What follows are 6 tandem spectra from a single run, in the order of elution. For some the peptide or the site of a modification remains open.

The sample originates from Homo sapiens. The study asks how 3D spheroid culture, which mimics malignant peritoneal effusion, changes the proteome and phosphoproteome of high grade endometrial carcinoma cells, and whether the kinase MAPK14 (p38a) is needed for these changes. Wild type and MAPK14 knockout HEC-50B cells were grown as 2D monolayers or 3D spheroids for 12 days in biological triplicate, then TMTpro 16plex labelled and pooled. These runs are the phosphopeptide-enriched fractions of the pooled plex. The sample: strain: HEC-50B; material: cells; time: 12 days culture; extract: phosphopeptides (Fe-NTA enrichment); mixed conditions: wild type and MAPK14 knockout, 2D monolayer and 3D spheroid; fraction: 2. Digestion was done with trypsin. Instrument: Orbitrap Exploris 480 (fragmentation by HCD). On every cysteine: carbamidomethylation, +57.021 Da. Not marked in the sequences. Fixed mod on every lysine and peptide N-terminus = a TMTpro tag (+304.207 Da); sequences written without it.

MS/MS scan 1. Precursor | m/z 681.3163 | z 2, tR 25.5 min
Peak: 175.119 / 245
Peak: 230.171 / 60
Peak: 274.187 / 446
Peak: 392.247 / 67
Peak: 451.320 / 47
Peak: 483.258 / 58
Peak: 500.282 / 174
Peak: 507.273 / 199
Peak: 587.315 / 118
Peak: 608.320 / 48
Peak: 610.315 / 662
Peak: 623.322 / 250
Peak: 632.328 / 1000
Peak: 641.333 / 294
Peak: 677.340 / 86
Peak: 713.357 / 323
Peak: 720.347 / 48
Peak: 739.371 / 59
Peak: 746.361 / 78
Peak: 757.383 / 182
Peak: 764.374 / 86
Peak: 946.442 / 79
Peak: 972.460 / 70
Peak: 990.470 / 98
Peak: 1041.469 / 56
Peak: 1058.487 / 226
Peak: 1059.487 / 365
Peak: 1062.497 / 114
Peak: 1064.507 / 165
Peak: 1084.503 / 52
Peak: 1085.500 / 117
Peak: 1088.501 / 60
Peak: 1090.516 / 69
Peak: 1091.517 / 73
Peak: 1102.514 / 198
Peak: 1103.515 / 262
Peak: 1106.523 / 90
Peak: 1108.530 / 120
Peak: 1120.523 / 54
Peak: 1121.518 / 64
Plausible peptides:
1) SDTS(+79.97)SPEVR (85%)
2) SDTSS(+79.97)PEVR (10%)
Ion assignments under the best match: 175.119 = y_1, 274.187 = y_2, 500.282 = y_4, 587.315 = y_5, 392.247 = b_1, 507.273 = b_2, 608.320 = b_3, 483.258 = y_4-NH3, 757.383 = y_7-H3PO4, 677.340 = b_4-H3PO4, 764.374 = b_5-H3PO4, 990.470 = b_7-H3PO4, 632.328 = precursor-H3PO4²⁺

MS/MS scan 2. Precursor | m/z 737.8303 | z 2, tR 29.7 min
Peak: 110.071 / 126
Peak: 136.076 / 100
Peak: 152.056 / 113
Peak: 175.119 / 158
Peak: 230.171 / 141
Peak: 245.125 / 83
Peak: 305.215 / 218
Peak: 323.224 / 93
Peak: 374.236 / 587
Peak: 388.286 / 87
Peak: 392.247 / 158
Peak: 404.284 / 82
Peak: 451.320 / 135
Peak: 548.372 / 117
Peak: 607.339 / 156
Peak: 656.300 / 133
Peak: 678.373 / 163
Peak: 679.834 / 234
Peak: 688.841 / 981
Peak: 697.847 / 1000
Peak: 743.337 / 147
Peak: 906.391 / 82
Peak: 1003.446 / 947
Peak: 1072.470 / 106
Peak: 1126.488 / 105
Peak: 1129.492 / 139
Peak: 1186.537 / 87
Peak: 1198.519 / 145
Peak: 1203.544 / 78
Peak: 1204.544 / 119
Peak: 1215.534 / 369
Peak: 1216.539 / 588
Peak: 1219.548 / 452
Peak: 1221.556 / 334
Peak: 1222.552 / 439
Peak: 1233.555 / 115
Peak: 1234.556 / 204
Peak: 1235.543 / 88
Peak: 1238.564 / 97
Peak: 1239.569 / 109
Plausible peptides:
1) S(+79.97)PYSGSSYSR (99%)
Ion assignments: 175.119 = y_1, 656.300 = y_6, 743.337 = y_7, 906.391 = y_8, 1003.446 = y_9, 245.125 = y_2-NH3, 688.841 = precursor-H3PO4²⁺, 136.076 = immonium Y, 305.215 = cleaved tag

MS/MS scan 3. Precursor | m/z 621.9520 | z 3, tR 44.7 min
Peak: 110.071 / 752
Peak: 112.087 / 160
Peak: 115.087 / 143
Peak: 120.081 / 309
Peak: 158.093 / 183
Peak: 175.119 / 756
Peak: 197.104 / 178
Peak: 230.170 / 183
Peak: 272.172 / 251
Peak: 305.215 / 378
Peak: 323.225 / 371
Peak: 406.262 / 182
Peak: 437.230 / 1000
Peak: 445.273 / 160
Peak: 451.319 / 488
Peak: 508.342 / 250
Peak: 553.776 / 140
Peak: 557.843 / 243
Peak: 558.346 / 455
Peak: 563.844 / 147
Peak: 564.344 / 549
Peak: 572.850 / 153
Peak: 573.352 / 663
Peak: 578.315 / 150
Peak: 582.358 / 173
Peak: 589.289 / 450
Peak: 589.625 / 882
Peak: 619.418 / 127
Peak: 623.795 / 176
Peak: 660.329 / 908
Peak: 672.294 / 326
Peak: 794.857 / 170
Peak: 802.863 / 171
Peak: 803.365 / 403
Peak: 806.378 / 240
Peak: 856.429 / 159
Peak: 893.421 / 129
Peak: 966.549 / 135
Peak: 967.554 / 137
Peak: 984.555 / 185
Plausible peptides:
1) TDS(+79.97)TSDGRPAWMR (50%)
2) TDSTS(+79.97)DGRPAWMR (15%)
3) TDST(+79.97)SDGRPAWMR (15%)
4) T(+79.97)DSTSDGRPAWMR (5%)
Ion assignments under the best match: 175.119 = y_1, 660.329 = y_5, 437.230 = y_7²⁺, 406.262 = b_1, 158.093 = y_1-NH3, 856.429 = y_7-NH3, 893.421 = b_6-H3PO4, 553.776 = b_8-H3PO4²⁺, 589.289 = precursor-H3PO4³⁺, 112.087 = immonium R-NH3, 305.215 = cleaved tag, 589.625 = precursor-H3PO4³⁺ isotope

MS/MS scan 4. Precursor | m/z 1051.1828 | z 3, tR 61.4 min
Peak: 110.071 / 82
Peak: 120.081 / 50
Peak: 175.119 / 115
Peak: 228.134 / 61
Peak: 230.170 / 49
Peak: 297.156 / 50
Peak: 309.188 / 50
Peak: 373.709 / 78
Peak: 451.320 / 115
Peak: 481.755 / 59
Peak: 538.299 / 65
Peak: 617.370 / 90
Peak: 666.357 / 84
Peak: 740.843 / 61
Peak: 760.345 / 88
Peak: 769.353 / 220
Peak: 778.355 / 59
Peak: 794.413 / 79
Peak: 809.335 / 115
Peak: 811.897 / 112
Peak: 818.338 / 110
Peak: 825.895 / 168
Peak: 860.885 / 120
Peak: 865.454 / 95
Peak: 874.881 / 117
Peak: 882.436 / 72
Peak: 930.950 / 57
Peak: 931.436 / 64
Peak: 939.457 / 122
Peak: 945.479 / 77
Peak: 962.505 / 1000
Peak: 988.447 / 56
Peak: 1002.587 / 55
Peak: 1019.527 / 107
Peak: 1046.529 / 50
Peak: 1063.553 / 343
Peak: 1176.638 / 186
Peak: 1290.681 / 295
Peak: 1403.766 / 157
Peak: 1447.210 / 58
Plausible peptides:
1) RSS(+79.97)EASQCSGGSGLLNLTPAQQYSLR (60%)
2) RS(+79.97)SEASQCSGGSGLLNLTPAQQYSLR (35%)
Ion assignments under the best match: 175.119 = y_1, 538.299 = y_4, 666.357 = y_5, 794.413 = y_6, 865.454 = y_7, 962.505 = y_8, 481.755 = y_8²⁺, 1063.553 = y_9, 1176.638 = y_10, 1290.681 = y_11, 1403.766 = y_12, 818.338 = b_13²⁺, 874.881 = b_14²⁺, 988.447 = b_16²⁺, 945.479 = y_8-NH3, 1046.529 = y_9-NH3, 617.370 = b_3-H3PO4, 309.188 = b_3-H3PO4²⁺, 373.709 = b_4-H3PO4²⁺, 740.843 = b_12-H3PO4²⁺, 769.353 = b_13-H3PO4²⁺, 809.335 = b_13-H2O²⁺, 825.895 = b_14-H3PO4²⁺, 882.436 = b_15-H3PO4²⁺, 939.457 = b_16-H3PO4²⁺, 228.134 = int. LN, 297.156 = int. PAQ

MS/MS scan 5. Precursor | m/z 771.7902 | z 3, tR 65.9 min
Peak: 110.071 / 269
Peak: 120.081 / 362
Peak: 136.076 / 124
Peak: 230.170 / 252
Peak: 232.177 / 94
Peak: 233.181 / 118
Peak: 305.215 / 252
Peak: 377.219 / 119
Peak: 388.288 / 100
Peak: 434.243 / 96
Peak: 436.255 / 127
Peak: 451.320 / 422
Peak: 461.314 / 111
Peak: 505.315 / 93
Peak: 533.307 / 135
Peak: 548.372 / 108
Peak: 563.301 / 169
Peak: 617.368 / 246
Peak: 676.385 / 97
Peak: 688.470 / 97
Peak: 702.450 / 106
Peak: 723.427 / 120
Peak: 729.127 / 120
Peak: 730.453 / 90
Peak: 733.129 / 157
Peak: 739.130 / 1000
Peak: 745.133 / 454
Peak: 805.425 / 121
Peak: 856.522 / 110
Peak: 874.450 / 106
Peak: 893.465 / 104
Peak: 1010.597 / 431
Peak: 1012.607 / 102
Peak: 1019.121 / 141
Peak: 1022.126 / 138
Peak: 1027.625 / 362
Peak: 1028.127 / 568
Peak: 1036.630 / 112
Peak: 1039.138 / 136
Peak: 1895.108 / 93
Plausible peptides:
1) RS(+79.97)SLLSLMTGKK (40%)
2) RSS(+79.97)LLSLMTGKK (40%)
3) RSSLLS(+79.97)LMTGKK (5%)
4) other (15%)
Ion assignments under the best match: 451.320 = y_1, 461.314 = b_1, 617.368 = b_3-H3PO4, 730.453 = b_4-H3PO4, 739.130 = precursor-H3PO4³⁺, 305.215 = cleaved tag

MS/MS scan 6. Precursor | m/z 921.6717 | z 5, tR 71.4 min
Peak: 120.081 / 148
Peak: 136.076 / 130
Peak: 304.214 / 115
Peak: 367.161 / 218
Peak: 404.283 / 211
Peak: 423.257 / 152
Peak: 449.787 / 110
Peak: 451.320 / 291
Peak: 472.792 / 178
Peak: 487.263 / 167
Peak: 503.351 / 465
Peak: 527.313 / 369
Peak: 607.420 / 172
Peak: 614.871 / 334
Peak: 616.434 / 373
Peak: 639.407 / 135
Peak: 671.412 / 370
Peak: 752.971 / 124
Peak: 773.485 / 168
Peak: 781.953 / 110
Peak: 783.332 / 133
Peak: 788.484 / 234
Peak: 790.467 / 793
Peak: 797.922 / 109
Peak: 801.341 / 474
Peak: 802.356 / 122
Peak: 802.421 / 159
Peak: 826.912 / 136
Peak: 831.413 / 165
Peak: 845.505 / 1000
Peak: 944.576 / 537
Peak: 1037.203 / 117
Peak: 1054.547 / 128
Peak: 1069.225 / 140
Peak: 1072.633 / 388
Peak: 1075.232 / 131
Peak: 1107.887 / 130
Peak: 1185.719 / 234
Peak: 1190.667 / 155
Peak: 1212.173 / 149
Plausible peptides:
1) VVLGDGVQLPPGDYSTT(+79.97)PGGTLFSTT(+79.97)PGGTRIIYDRK (25%)
2) VVLGDGVQLPPGDYSTT(+79.97)PGGTLFS(+79.97)TTPGGTRIIYDRK (10%)
3) VVLGDGVQLPPGDYS(+79.97)TTPGGTLFSTT(+79.97)PGGTRIIYDRK (10%)
4) VVLGDGVQLPPGDYSTT(+79.97)PGGT(+79.97)LFSTTPGGTRIIYDRK (5%)
5) other (50%)
Ion assignments under the best match: 451.320 = y_1, 607.420 = y_2, 304.214 = y_2²⁺, 790.467 = y_11²⁺, 527.313 = y_11³⁺, 404.283 = b_1, 503.351 = b_2, 616.434 = b_3, 788.484 = b_5, 845.505 = b_6, 944.576 = b_7, 1072.633 = b_8, 1185.719 = b_9, 781.953 = y_11-NH3²⁺, 1212.173 = y_20-H3PO4²⁺, 367.161 = int. PPGD, 120.081 = immonium F, 136.076 = immonium Y